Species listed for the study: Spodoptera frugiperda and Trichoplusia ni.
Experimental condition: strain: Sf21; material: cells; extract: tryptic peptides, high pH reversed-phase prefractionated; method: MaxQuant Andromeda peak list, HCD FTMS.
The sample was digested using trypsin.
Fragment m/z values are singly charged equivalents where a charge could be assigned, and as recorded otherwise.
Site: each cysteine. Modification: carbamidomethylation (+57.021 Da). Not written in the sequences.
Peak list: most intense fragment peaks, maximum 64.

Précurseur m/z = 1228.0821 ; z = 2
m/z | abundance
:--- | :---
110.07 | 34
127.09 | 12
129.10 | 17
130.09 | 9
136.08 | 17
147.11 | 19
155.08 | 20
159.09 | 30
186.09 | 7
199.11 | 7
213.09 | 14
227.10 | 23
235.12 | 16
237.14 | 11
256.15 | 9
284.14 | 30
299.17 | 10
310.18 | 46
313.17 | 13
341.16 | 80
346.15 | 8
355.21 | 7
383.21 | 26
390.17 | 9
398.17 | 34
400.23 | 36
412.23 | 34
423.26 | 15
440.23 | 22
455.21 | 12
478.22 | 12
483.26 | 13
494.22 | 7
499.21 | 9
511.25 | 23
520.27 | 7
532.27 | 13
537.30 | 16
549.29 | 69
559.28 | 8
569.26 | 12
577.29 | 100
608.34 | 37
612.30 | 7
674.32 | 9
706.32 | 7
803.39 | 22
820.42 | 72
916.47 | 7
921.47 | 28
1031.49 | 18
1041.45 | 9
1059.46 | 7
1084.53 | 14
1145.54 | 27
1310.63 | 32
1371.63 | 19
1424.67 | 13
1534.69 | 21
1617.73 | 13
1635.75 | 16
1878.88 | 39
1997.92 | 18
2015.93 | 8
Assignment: GPWVHPEIDNPEYTPDANLYK [99%]
Molecular formula: C113H159N27O35 | Precursor error: +0.2 ppm | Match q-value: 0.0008 | Protein: Calreticulin (LOC118281274, A0A2H1WNA6) | Neutral mass: 2454.150 Da | Residues whose order the peaks leave open: G1-P2, P6-E7, P11-E12, P15-D16
Assigned peaks: 147.11 (y1); 310.18 (y2); 423.26 (y3); 537.30 (y4); 608.34 (y5); 820.42 (y7); 921.47 (y8); 1084.53 (y9); 1310.63 (y11); 1424.67 (y12); 1878.88 (y16); 2015.93 (y17); 155.08 (b2); 341.16 (b3); 440.23 (b4); 577.29 (b5); 803.39 (b7); 916.47 (b8); 1031.49 (b9); 1145.54 (b10); 1371.63 (b12); 1534.69 (b13); 1635.75 (b14); 129.10 (y1-H2O); 130.09 (y1-NH3); 520.27 (y4-NH3); 1997.92 (y17-H2O); 559.28 (b5-H2O); 1617.73 (b14-H2O); 127.09 (a2); 313.17 (a3); 412.23 (a4); 549.29 (a5); 186.09 (internal AN); 199.11 (internal TP); 213.09 (internal PD); 227.10 (internal PE); 235.12 (internal HP); 237.14 (internal VH); 256.15 (internal PW-CO); 284.14 (internal PW); 299.17 (internal ANL); 383.21 (internal PWV); 390.17 (internal PEY); 398.17 (internal PDAN); 455.21 (internal PEID); 511.25 (internal PDANL); 569.26 (internal PEIDN); 674.32 (internal PDANLY); 110.07 (imm H); 136.08 (imm Y); 159.09 (imm W)